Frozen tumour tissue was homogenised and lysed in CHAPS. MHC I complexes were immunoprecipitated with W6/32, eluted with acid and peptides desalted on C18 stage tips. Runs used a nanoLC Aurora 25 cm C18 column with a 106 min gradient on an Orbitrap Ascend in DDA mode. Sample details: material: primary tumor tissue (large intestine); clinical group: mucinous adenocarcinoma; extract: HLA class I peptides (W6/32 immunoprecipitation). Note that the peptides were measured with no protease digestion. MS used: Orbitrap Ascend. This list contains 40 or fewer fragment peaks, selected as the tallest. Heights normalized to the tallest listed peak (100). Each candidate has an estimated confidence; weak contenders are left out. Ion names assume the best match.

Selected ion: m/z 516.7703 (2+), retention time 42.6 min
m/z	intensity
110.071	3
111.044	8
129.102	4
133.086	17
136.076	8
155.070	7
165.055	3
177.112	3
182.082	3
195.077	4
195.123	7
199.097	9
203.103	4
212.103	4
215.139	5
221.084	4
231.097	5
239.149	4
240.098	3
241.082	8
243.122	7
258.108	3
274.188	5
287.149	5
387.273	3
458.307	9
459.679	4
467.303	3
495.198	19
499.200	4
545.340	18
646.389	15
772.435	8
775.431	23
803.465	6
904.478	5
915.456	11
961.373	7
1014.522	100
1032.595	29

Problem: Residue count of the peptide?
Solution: Number of residues: 9.

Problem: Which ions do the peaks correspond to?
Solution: y2 (274.188), y3 (387.273), y4 (458.307), y5 (545.340), y6 (646.389), y7 (775.431), y8 (904.478), b2 (258.108), b8 (915.456), b2-H2O (240.098), b2-NH3 (241.082)

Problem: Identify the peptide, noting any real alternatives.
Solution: QEETSAIRV 0.99